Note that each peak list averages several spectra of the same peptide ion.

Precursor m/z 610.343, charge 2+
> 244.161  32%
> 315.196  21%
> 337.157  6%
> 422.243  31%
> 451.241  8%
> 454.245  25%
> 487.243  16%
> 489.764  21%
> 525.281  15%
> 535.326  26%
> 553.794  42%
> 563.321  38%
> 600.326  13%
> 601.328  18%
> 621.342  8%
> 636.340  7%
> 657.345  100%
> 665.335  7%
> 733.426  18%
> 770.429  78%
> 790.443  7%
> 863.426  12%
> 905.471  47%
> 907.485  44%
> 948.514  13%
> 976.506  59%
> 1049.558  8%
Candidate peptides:
- LGAAHLGLGDAPK (0.99)
Modifications: none
Formula: C54H90N16O16
Calculated monoisotopic mass: 1218.6721 Da
Explained intensity: 90%
Bonds covered: 11 of 12
Order not shown by the fragments: P12-K13
Fragment annotation: y7 = 657.345, y8 = 770.429, b11 = 976.506, b10 = 905.471, y9 = 907.485, y12++ = 553.794, b6 = 563.321, y2 = 244.161, a6 = 535.326, y9++ = 454.245, y3 = 315.196, y10++ = 489.764, b8 = 733.426, precursor-H2O++ = 601.328, y5 = 487.243, y11++ = 525.281, y6 = 600.326, a11 = 948.514, y11 = 1049.558, b9 = 790.443, int(GAAH) = 337.157

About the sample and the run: Species: Zea mays. Acquired with CID fragmentation.